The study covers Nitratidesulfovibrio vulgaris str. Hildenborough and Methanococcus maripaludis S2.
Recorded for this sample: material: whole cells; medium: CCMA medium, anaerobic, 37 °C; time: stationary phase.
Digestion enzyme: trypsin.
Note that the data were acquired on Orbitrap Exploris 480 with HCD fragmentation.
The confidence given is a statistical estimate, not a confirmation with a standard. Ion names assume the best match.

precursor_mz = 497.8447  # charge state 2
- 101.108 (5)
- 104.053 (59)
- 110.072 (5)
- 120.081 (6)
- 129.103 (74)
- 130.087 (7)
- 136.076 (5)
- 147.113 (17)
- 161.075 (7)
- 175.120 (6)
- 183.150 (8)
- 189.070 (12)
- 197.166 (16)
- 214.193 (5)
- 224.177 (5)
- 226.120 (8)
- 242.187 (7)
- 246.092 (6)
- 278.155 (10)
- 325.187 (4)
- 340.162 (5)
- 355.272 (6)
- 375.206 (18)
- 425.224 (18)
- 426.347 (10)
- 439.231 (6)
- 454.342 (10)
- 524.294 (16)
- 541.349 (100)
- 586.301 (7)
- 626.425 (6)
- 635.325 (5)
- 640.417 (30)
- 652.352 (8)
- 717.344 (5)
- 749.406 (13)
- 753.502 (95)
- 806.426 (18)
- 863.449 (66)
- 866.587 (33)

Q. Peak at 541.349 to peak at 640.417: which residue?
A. The spacing comes out at 99.068. That corresponds to valine (V), residue mass 99.068.

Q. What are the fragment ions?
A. 101.108 -> a1, 175.120 -> y1, 214.193 -> a2, 224.177 -> b2-H2O, 242.187 -> b2, 355.272 -> b3, 426.347 -> a4, 454.342 -> b4, 541.349 -> y5, 640.417 -> y6, 753.502 -> y7, 866.587 -> y8

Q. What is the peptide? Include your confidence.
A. KILVPVIGR, 99%
Likely interfering peptide: MGGPQVFMK/2 at m/z 497.75, with 147.113 -> y1, 189.070 -> b2, 246.092 -> b3, 278.155 -> y2, 425.224 -> y3, 524.294 -> y4, 652.352 -> y5, 717.344 -> b7, 749.406 -> y6, 806.426 -> y7, 863.449 -> y8